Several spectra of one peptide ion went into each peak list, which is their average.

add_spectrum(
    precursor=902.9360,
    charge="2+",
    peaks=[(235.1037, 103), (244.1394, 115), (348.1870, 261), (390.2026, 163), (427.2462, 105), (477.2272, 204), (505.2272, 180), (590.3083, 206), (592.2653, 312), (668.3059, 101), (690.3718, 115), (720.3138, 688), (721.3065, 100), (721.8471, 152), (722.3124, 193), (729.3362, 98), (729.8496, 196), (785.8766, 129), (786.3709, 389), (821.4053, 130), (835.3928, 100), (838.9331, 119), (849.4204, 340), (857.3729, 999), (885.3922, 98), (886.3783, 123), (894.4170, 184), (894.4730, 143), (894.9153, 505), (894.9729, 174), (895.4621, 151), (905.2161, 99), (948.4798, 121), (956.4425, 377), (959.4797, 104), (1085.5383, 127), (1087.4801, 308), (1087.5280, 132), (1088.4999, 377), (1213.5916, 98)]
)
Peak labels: y3+ +TNR 390.2026, y4+ +D 505.2272, y5+ +S 592.2653, y6+ +Q 720.3138, y7+ +H 857.3729, y8+ +V 956.4425, y9+ +M 1087.4801, y12++ +ELQ 729.3362, y13++ +L 785.8766, y14++ +A 821.4053, b2+ +YA 235.1037, b3+ +L 348.1870, b4+ +E 477.2272, b5+ +L 590.3083, b7+ +QM 849.4204, b8+ +V 948.4798, b9+ +H 1085.5383, b10+ +Q 1213.5916, precursor-NH3++ 894.4170, ALEL internal 427.2462, y6+ isotope 721.3065, y9+ isotope 1088.4999
First choice: YALELQMVHQSDTNR [high, 99%]
Chemical formula: C76H121N23O26S | Calculated monoisotopic mass: 1803.8574 Da | Residues the ladder does not order: T13-R15

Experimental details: Source species: Zea mays. MS/MS fragmentation: CID.